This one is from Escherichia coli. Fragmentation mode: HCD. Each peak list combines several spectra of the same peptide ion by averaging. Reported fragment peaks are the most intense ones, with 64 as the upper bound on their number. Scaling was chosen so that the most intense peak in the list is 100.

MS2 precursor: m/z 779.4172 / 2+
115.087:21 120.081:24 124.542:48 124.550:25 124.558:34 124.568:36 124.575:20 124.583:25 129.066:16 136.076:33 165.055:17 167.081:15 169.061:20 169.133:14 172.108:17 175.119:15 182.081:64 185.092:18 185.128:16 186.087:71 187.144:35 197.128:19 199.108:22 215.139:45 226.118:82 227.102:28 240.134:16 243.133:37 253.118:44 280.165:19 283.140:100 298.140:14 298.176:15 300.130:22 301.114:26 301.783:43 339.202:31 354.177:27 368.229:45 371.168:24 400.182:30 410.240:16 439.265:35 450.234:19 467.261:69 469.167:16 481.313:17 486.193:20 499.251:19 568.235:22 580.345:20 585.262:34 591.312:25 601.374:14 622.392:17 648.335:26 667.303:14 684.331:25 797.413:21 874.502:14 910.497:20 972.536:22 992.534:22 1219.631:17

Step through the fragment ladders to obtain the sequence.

Since the precursor at m/z 779.4172 has charge 2+, its neutral mass is 1556.820 Da.

y series, C-terminal end first, starting from the mass of water plus a proton (19.018):
y1 182.081: +163.063 = Y
y2 253.118: +71.037 = A
y 591.312: +338.194 = residues not identified by this step
y 648.335: +57.023 = G
y 874.502: +226.167 = maybe L/I + L/I
From the final y ion to the full peptide (MH+): 683.33 = residues not identified by this step

b series, N-terminal residue first, counted from a proton (1.007):
b2 186.087: +185.080 = tentatively A + N, or G + Q, order unknown
b3 300.130: +114.043 = N
b4 371.168: +71.038 = A
b5 486.193: +115.025 = D
b6 585.262: +99.069 = V
b7 684.331: +99.069 = V
b8 797.413: +113.082 = L/I
b9 910.497: +113.084 = L/I

Together the steps give <185.080>NADVVLLG<338.194>AY, with each open stretch written as its mass. L = Leu or Ile.

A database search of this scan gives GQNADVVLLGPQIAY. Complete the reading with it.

185.080 Da is GQ, whose residues add up to 185.080.
338.194 Da is PQI, whose residues add up to 338.195.
The peptide's calculated mass is 1556.820 Da.

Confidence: 99%
Peak assignments: 283.14 int. GPQ, 186.09 b2, 182.08 y1, 253.12 y2, 585.26 b6, 136.08 imm(Y), 339.20 int. PQI, 400.18 int. NADV, 648.34 y6, 301.11 int. NAD, 684.33 b7, 591.31 y5, 371.17 b4, 300.13 b3, 568.24 b6-NH3, 797.41 b8, 169.06 b2-NH3, 486.19 b5, 910.50 b9, 469.17 b5-NH3, 410.24 int. PQIA, 667.30 b7-NH3, 874.50 y8